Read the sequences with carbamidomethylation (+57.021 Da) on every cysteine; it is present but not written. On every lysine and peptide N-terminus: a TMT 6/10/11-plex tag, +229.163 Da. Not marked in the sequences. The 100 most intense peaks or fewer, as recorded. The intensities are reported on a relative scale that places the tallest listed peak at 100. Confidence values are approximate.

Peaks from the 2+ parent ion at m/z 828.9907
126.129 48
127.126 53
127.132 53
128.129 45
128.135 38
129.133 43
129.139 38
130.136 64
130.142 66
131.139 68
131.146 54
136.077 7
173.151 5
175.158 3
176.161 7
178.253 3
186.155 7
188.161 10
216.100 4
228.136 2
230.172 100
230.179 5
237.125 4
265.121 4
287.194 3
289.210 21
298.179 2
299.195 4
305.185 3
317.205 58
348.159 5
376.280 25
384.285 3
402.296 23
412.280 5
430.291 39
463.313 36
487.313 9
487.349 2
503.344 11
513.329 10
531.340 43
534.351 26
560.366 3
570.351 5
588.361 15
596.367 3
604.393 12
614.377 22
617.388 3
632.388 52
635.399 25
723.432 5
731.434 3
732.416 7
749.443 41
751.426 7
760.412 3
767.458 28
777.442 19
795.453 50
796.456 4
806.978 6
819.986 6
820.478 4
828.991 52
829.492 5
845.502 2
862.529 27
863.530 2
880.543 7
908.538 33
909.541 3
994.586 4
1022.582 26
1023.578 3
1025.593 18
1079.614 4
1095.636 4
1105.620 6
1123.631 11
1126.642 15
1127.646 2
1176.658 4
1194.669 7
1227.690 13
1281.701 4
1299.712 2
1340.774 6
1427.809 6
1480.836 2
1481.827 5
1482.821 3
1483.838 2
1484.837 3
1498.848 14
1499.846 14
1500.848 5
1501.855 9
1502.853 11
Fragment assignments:
376.280 → y1
463.313 → y2
534.351 → y3
635.399 → y4
749.443 → y5
862.529 → y6
1025.593 → y7
1126.642 → y8
1227.690 → y9
1340.774 → y10
317.205 → b1
430.291 → b2
531.340 → b3
632.388 → b4
795.453 → b5
908.538 → b6
1022.582 → b7
1123.631 → b8
1194.669 → b9
1281.701 → b10
617.388 → y4-H2O
731.434 → y5-H2O
732.416 → y5-NH3
845.502 → y6-NH3
412.280 → b2-H2O
513.329 → b3-H2O
614.377 → b4-H2O
777.442 → b5-H2O
1105.620 → b8-H2O
1176.658 → b9-H2O
289.210 → a1
402.296 → a2
503.344 → a3
604.393 → a4
767.458 → a5
880.543 → a6
994.586 → a7
1095.636 → a8
819.986 → precursor-H2O²⁺
828.991 → precursor²⁺
216.100 → internal-NT
228.136 → internal-LN
237.125 → internal-TY-CO
265.121 → internal-TY
136.077 → imm Y
230.172 → tag ion
126.129 → tag reporter
127.126 → tag reporter
127.132 → tag reporter
128.129 → tag reporter
128.135 → tag reporter
129.133 → tag reporter
129.139 → tag reporter
130.136 → tag reporter
130.142 → tag reporter
131.139 → tag reporter
131.146 → tag reporter
796.456 → b5 13C
829.492 → precursor²⁺ 13C
863.530 → y6 13C
909.541 → b6 13C
1023.578 → b7 13C
1127.646 → y8 13C
Leading candidate: SLTTYLNTASK
Estimated confidence: 0.99
Formula: C68[13C]8H127N15[15N]2O23 | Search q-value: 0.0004 | Source protein: Hydantoinase/oxoprolinase (Dhaf_2734, B8FWE8) | Species: Desulfitobacterium hafniense | Residues whose order the peaks leave open: none

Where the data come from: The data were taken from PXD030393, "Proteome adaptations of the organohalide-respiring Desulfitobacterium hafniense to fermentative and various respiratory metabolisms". The sample was prepared from Desulfitobacterium hafniense DCB-2. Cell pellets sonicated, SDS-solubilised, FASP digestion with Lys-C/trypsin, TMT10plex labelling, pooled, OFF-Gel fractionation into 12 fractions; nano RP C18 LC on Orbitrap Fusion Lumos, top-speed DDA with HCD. Experimental condition: strain: DCB-2; material: cells; extract: OFF-Gel peptide fraction; fraction: 12. Peptides were produced with trypsin as the protease. Which instrument and fragmentation? Orbitrap Fusion Lumos and HCD.